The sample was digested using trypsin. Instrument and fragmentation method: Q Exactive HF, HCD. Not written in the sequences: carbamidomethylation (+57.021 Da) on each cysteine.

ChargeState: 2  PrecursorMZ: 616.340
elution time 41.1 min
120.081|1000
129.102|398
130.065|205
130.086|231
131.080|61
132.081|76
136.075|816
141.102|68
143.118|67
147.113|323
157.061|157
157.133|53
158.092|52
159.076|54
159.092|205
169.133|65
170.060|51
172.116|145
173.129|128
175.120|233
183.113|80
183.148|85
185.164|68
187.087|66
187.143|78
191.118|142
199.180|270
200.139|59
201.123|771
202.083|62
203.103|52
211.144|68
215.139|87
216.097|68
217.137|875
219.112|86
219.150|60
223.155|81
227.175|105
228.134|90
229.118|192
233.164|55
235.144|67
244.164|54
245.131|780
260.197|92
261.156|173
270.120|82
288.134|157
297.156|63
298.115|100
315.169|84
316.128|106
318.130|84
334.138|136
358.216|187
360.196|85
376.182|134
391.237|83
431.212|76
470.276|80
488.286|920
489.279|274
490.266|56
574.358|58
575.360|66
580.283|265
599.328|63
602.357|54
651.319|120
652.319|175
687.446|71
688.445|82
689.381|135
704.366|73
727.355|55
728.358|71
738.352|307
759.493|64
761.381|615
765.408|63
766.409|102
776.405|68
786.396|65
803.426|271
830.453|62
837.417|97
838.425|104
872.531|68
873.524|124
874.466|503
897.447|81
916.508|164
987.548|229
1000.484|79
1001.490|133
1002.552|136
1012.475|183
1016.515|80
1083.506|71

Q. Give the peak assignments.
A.
- imm(F), 120.081
- y1-18, 129.102
- y1-17, 130.086
- y1, 147.113
- a2, 217.137
- b2, 245.131
- b3, 358.216
- y3, 391.237
- y4-18, 470.276
- y4, 488.286
- y6, 704.366
- y7, 761.381
- y8, 874.466
- y9, 987.548

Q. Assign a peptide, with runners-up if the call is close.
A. MLIIGSEPPFK
Assignment confidence: near certain
Other candidates: none in contention

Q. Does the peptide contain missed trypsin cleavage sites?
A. Zero missed sites.

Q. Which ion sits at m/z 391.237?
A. The ion y3 accounts for m/z 391.237: the last 3 residues (PFK), charge 1+.

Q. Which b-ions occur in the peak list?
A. b2 and b3.

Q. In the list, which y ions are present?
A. y1, y3, y4, y6, y7, y8 and y9.